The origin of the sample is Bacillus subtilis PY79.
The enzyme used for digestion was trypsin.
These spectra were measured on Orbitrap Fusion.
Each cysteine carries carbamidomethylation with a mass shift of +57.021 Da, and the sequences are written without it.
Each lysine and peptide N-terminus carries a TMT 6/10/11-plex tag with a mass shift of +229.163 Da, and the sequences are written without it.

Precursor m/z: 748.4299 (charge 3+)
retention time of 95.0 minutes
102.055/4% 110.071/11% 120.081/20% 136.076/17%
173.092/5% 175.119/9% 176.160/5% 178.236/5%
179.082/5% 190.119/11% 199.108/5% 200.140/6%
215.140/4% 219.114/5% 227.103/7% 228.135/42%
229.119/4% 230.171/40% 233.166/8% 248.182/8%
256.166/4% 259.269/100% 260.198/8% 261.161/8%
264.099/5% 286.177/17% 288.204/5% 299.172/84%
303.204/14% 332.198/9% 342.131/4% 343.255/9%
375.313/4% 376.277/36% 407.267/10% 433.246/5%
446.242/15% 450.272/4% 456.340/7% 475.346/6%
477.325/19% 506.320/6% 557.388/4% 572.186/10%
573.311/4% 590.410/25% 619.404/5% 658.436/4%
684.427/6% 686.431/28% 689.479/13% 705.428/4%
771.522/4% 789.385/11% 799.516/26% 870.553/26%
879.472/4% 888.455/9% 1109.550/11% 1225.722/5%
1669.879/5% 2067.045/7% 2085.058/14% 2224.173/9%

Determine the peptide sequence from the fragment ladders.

From precursor m/z 748.4299 and charge 3+, the neutral mass comes to 2242.268 Da.

y ladder as read from the C-terminus, with water plus a proton (19.018) as the base:
y1 376.277: +357.259 = K(+229.16)
y2 477.325: +101.048 = T
y3 590.410: +113.085 = L/I
y4 689.479: +99.069 = V
The last y ion falls 1553.80 short of MH+, which corresponds to residues left unassigned

We read the b series from the N-terminus, starting from a proton (1.007):
b1 343.255: +342.248 = L/I with the terminal +229.16
b2 456.340: +113.085 = L/I
b3 557.388: +101.048 = T
b4 686.431: +129.043 = E
b5 799.516: +113.085 = L/I
b6 870.553: +71.037 = A

The complement of y 689.479 lies 684.25 from b 870.553: residues left unassigned

Combined: LLTELA<gap 684.25>VLTK. These steps give only the mass of each gap. L is written for L/I.

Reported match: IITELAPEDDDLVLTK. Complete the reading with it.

- PEDDDL: calculated 684.260, observed 684.25
Peptide mass: 2242.271 Da (calculated).

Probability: 99%
Assignments: 102.055: imm E, 230.171: intact tag, 342.131: internal-PED, 343.255: b1, 376.277: y1, 456.340: b2, 477.325: y2, 557.388: b3, 572.186: internal-PEDDD, 590.410: y3, 658.436: a4, 686.431: b4, 689.479: y4, 771.522: a5, 799.516: b5, 870.553: b6, 1669.879: y13-NH3